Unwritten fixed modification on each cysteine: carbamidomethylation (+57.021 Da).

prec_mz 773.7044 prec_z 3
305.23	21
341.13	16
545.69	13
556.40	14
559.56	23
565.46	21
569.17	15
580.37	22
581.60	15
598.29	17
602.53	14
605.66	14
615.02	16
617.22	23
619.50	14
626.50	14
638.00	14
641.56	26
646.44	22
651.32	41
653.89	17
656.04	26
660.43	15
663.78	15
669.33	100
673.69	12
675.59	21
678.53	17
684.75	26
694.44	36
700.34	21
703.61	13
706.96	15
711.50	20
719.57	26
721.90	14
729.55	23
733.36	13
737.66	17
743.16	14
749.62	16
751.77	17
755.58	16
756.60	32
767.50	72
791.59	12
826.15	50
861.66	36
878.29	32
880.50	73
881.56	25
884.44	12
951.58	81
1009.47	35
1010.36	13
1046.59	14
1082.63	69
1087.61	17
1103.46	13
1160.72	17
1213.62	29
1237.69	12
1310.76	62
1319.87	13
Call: (pyro)-QQDDKAPDKPMMALSDFIASK
Est. probability: 99%
Other contenders: n/a
Monoisotopic mass: 2318.0923 Da | Backbone bonds with an ion: 11 of 20 | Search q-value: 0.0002 | Precursor neutral mass: 2318.091 Da | Stretches of unproven order: Q1-Q2, D3-K5, P7-K9, S15-D16, F17-I18, A19-K21
Fragment annotation: 305.23 is y3; 565.46 is y5; 767.50 is y7; 880.50 is y8; 951.58 is y9; 1082.63 is y10; 1213.62 is y11; 1310.76 is y12; 826.15 is y15^2+; 861.66 is y16^2+; 694.44 is y19^3+; 598.29 is b5; 669.33 is b6; 1009.47 is b9; 1237.69 is b11; 619.50 is b11^2+; 684.75 is b12^2+; 878.29 is b16^2+; 651.32 is b6-18; 656.04 is y12^2+ or y18^3+; 881.56 is y8 isotope; 1010.36 is b9 isotope

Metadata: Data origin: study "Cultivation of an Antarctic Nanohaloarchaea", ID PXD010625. The study cultivates the Antarctic nanohaloarchaeon Candidatus Nanohaloarchaeum antarcticus and shows it depends on the haloarchaeal host Halorubrum lacusprofundi. Proteomics of an enrichment co-culture rich in the nanohaloarchaeon assessed its metabolic pathways and the very large SPEARE protein. Protein from one culture was separated by gel electrophoresis into molecular-weight slices, and each slice was analysed. Recorded for this sample: run type: fraction series; organism: Candidatus Nanohaloarchaeum antarcticus with Halorubrum lacusprofundi (enrichment co-culture); material: cells (whole cell protein extract); extract: SDS-PAGE gel slice, in-gel trypsin digest; fraction: gel slice 95-175 kDa. Cleavage enzyme: trypsin. Tandem mass spectra were obtained on Orbitrap Fusion Lumos. Fragment tolerance: 0.5 m/z.